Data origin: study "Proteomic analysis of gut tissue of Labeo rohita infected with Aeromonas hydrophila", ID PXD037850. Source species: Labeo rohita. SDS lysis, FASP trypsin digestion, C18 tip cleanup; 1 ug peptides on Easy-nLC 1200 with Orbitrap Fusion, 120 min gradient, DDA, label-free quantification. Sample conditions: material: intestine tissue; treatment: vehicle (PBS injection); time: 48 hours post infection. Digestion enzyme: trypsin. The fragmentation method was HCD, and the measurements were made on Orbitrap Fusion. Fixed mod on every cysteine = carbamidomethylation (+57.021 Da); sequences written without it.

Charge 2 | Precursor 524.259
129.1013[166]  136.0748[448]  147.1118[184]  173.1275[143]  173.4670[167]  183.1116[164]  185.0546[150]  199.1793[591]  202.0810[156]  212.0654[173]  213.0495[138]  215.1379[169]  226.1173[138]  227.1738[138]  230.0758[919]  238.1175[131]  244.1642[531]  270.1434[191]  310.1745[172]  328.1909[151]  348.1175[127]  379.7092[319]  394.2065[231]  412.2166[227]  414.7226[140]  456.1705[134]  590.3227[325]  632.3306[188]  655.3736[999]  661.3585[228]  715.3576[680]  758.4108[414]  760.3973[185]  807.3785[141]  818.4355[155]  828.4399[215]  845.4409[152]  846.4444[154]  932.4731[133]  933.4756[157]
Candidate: DNYPQSVPK
Chance of being right: 99%
Backbone bonds with an ion: 5 of 8
Observed mass: 1046.503 Da
Order not shown by the fragments: P4-V7
Assigned peaks: 129.1013 y1-H2O, 136.0748 imm Y, 147.1118 y1, 202.0810 a2, 212.0654 b2-H2O, 213.0495 b2-NH3, 230.0758 b2, 244.1642 y2, 328.1909 y6++, 412.2166 int. PQSV, 655.3736 y6, 818.4355 y7, 932.4731 y8, 933.4756 y8 13C
Looks chimeric with: LSSPATLNSR/2 at m/z 523.29, with 590.3227 y5, 661.3585 y6, 758.4108 y7, 845.4409 y8